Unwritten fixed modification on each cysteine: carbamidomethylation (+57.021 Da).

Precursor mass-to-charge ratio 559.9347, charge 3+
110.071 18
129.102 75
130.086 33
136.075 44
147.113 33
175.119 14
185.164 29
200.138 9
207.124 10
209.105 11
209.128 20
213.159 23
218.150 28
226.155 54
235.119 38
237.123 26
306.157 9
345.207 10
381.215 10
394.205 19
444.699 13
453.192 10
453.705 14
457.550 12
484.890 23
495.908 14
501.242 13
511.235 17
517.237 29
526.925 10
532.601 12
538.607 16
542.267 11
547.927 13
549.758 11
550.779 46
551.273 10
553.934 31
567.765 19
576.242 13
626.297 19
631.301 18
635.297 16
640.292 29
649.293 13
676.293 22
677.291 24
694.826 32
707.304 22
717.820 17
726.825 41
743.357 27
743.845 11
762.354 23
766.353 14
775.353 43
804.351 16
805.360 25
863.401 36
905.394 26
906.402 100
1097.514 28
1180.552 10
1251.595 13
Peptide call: KPHAM(ox)PHTMSYYAK
Conf.: near certain
Also possible: n/a
Modifications: oxidation on M5
Share of listed intensity explained: 55%
Backbone bonds with an ion: 10 of 13
Protein: Phosphate carrier, putative (TGME49_278990, A0A125YTR3)
Location: 175-188
Taxon: Toxoplasma gondii
Order not shown by the fragments: H3-M5, P6-H7
Peak assignments: 147.113 -> y1, 218.150 -> y2, 381.215 -> y3, 631.301 -> y5, 762.354 -> y6, 863.401 -> y7, 1097.514 -> y9, 726.825 -> y12²⁺, 484.890 -> y12³⁺, 775.353 -> y13²⁺, 517.237 -> y13³⁺, 226.155 -> b2, 567.765 -> b10²⁺, 649.293 -> b11²⁺, 766.353 -> b13²⁺, 129.102 -> y1-H2O, 130.086 -> y1-NH3, 200.138 -> y2-H2O, 1180.552 -> y10-CH4SO, 1251.595 -> y11-CH4SO, 694.826 -> y12-CH4SO²⁺, 717.820 -> y12-H2O²⁺, 743.357 -> y13-CH4SO²⁺, 209.128 -> b2-NH3, 345.207 -> b3-H2O, 640.292 -> b11-H2O²⁺, 538.607 -> precursor-CH4SO³⁺, 553.934 -> precursor-H2O³⁺, 306.157 -> internal PHA, 453.192 -> internal PHAM(ox), 110.071 -> imm H, 136.075 -> imm Y

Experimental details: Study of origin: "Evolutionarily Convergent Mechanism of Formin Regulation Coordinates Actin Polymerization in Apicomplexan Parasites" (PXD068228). Origin (species): Toxoplasma gondii ME49. The sample: strain: ME49; extract: in-gel tryptic digest. Enzyme: trypsin. Instrument = Orbitrap Eclipse.